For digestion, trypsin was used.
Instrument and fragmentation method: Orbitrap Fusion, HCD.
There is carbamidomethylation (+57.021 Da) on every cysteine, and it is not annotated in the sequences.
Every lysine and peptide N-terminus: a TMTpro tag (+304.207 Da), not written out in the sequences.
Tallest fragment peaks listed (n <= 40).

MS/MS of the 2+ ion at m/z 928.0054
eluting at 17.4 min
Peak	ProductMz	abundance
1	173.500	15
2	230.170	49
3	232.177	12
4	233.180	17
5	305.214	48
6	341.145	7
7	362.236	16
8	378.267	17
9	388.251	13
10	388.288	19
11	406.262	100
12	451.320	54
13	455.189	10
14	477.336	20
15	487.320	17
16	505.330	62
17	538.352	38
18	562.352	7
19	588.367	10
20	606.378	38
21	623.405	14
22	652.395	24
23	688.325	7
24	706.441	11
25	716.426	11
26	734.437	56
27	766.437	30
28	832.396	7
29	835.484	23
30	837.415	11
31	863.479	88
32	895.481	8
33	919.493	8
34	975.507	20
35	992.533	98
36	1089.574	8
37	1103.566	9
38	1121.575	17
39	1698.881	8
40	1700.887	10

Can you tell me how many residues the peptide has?
11 amino acid residues.

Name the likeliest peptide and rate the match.
TVTQEPENNSK
Chance of being right: 99%

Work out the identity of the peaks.
whole tag 305.214; internal PEN 341.145; a1 378.267; b1 406.262; y1 451.320; internal PENN 455.189; a2 477.336; b2-H2O 487.320; b2 505.330; y2 538.352; b3-H2O 588.367; b3 606.378; y3 652.395; a4 706.441; b4-H2O 716.426; b4 734.437; y4 766.437; a5 835.484; b5 863.479; y5 895.481; precursor-NH3++ 919.493; y6-NH3 975.507; y6 992.533; b7 1089.574; y7-H2O 1103.566; y7 1121.575

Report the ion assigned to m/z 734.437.
The ion b4 accounts for m/z 734.437: the first 4 residues (TVTQ), charge 1+.

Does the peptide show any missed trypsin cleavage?
Missed cleavages: none.

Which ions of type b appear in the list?
b1, b2, b3, b4, b5 and b7.